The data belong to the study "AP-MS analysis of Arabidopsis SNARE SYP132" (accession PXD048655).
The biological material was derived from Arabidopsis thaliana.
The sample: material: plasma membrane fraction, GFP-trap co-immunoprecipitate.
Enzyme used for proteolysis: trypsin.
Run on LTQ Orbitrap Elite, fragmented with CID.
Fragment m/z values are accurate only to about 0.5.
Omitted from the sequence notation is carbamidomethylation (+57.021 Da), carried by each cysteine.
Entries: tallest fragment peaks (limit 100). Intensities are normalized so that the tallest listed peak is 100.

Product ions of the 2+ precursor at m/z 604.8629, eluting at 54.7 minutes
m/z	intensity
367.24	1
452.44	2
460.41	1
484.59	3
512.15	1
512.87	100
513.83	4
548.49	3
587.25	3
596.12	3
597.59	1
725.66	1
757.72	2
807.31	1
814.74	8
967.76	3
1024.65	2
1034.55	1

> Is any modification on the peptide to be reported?
No, nothing to report.

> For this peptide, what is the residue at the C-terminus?
Residue: arginine (R).

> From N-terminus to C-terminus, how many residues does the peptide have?
Residue count: 11.

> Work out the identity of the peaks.
484.59: y4
757.72: y6 +CL
814.74: y7 +G
1024.65: y9 +PL
512.87: y9++
548.49: y10++ +A
452.44: b5
725.66: b7 +CL
596.12: prec-H2O++

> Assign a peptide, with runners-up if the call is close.
1. LAPLGCLPIVR (99%)

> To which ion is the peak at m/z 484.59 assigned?
mz=484.59; ion=y4; description=the last 4 residues (PIVR), charge 1+

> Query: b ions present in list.
b5 and b7.

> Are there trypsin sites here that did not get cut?
Zero missed sites.

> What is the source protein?
GDSL esterase/lipase ESM1 (ESM1, Q9LJG3), residues 210 to 220 (shared; other genes: 10).